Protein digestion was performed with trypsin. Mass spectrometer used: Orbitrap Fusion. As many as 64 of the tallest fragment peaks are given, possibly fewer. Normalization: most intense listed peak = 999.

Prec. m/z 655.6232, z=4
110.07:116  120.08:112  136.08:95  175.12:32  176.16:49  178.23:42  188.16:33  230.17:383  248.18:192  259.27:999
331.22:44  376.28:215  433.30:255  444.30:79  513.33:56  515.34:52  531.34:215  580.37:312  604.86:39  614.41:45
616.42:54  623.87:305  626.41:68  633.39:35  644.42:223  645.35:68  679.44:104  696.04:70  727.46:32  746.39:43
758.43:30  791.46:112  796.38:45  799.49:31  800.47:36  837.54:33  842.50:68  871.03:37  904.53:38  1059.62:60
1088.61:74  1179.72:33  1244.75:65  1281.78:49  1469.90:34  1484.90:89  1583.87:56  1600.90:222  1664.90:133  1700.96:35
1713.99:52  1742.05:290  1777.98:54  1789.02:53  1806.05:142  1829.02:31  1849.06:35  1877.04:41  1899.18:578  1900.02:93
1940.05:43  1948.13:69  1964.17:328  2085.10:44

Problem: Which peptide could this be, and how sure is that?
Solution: [+229.1629]-TISIM[+15.9949]QTN[+0.9840]GK[+229.1629]DIYVFGK[+229.1629]
Certainty: confident, 98%

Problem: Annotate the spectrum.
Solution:
y1	376.28
y2	433.30
y3	580.37
y4	679.44
y5	842.50
y9	1484.90
y10++	800.47
y11	1700.96
y12	1829.02
b1	331.22
b2	444.30
b3	531.34
b4	644.42
b5	791.46
b11	1664.90
b12	1777.98
b3-H2O	513.33
b4-H2O	626.41
b5-CH4SO	727.46
b11-CH4SO	1600.90
b12-CH4SO	1713.99
b13-CH4SO	1877.04
a4	616.42
internal N[+0.9840]GK[+229.1629]D	645.35
imm F	120.08
imm Y	136.08
cleaved tag	230.17

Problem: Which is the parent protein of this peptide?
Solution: Iron(3+)-hydroxamate-binding protein FhuD (fhuD, P37580), residues 191 to 207.